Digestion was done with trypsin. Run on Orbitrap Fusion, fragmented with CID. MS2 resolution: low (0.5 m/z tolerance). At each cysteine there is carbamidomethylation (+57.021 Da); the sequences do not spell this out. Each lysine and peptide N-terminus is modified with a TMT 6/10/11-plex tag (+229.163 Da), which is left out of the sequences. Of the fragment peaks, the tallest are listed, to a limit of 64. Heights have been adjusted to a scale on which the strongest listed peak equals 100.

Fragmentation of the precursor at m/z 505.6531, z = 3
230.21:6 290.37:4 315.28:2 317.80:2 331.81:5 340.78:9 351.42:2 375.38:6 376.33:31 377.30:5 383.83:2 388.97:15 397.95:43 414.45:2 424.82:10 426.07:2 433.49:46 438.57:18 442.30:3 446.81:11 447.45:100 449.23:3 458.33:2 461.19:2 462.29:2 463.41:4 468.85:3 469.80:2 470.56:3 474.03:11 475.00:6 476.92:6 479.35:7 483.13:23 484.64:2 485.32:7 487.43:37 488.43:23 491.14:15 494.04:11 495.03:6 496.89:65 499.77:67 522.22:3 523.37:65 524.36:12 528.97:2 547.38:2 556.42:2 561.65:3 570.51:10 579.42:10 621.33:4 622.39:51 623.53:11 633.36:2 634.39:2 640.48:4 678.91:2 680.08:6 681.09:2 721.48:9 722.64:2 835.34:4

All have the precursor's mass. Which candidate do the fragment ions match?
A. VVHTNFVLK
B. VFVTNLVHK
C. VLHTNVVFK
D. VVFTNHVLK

Option C, VLHTNVVFK. Count the b and y ions that match: 3 for A, 3 for B, 15 for C and 3 for D.

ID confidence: almost certain
Explained peaks: 340.78: b4^2+; 376.33: y1; 377.30: y1 isotope; 388.97: b5-18^2+; 397.95: b5^2+; 414.45: a2; 438.57: b6-18^2+; 442.30: b2; 447.45: b6^2+; 468.85: y6^2+; 496.89: b7^2+; 499.77: parent-18^3+; 523.37: y2; 524.36: y2 isotope; 570.51: b8^2+; 579.42: b3; 622.39: y3; 623.53: y3 isotope; 721.48: y4; 722.64: y4 isotope